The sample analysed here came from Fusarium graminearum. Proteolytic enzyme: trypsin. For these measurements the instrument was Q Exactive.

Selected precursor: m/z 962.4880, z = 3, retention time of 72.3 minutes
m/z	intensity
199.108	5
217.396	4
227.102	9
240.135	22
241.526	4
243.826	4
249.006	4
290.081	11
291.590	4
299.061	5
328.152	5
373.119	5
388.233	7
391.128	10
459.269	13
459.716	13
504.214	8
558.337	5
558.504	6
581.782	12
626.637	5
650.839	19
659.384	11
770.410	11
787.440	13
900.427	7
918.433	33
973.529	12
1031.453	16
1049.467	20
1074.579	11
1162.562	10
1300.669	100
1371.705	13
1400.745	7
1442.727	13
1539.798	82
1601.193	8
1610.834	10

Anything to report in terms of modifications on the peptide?
Yes, the following: carbamidomethylation on C1.

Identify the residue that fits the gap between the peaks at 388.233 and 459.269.
The spacing of 71.036 matches alanine (A), whose residue mass is 71.037.

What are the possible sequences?
* C(+57.02)ETLITEAMLLAPAAPETWQTVANVR, 0.99

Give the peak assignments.
y11 1300.669 | y14 1539.798 | b8 918.433 | int. APA 240.135 | b9 1049.467 | y11^2+ 650.839 | b9-18 1031.453 | y7 787.440 | y12 1371.705 | y13 1442.727 | y4 459.269 | y8 973.529 | y14^2+ 770.410 | b2 290.081 | y9 1074.579 | y6 659.384 | b10 1162.562 | b3 391.128 | y15 1610.834 | int. PE 227.102 | b4 504.214 | y3 388.233 | b8-18 900.427 | b3-18 373.119 | int. PET 328.152 | y5 558.337 | int. PE-28 199.108

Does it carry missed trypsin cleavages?
None present.

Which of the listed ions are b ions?
b2, b3, b4, b8, b9 and b10.